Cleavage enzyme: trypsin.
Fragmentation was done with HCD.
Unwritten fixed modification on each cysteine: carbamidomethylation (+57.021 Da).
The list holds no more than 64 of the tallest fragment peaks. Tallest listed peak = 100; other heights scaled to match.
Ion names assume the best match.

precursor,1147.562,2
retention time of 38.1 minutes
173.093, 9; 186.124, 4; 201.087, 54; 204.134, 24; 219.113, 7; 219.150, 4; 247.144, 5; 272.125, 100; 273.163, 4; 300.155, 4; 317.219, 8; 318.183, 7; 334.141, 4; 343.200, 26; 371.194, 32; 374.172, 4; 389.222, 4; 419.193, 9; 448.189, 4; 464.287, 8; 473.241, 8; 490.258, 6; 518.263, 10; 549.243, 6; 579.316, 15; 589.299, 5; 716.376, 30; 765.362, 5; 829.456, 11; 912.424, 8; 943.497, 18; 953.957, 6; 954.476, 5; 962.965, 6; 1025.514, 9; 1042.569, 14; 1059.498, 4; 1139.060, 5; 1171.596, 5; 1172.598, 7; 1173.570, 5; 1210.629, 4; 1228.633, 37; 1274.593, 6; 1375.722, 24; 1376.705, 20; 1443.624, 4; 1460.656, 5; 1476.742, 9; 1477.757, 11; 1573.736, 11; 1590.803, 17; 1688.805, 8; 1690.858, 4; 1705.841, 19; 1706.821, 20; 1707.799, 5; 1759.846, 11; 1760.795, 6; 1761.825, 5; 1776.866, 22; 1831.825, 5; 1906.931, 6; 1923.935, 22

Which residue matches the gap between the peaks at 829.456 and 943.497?
Delta = 114.041; match: asparagine (N) (residue mass 114.043).

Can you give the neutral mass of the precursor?
2293.109 Da = 2 × (m/z − 1.00728).

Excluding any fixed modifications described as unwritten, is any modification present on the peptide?
The answer is no.

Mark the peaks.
{"y2": 204.13, "y3": 317.22, "y4": 464.29, "y5": 579.32, "y6": 716.38, "y7": 829.46, "y8": 943.50, "y9": 1042.57, "y11": 1228.63, "y12": 1375.72, "y13": 1476.74, "y14": 1590.80, "y15": 1705.84, "y16": 1776.87, "y17": 1923.94, "b2": 201.09, "b3": 272.13, "b4": 371.19, "b5": 518.26, "b6": 589.30, "y2-H2O": 186.12, "y11-H2O": 1210.63, "y15-NH3": 1688.81, "y16-NH3": 1759.85, "y17-NH3²⁺": 953.96, "a2": 173.09, "a4": 343.20, "prec-NH3²⁺": 1139.06, "internal FA": 219.11, "internal VF-CO": 219.15, "internal VF": 247.14, "internal EAV": 300.16, "internal AVF": 318.18, "internal FAD": 334.14, "internal AVFA": 389.22, "y13+i": 1477.76}

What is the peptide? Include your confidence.
AEAVFADNTFGEVNLHDFIGK
Probability: 99%

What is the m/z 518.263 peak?
m/z 518.263, ion b5, the first 5 residues (AEAVF), charge 1+.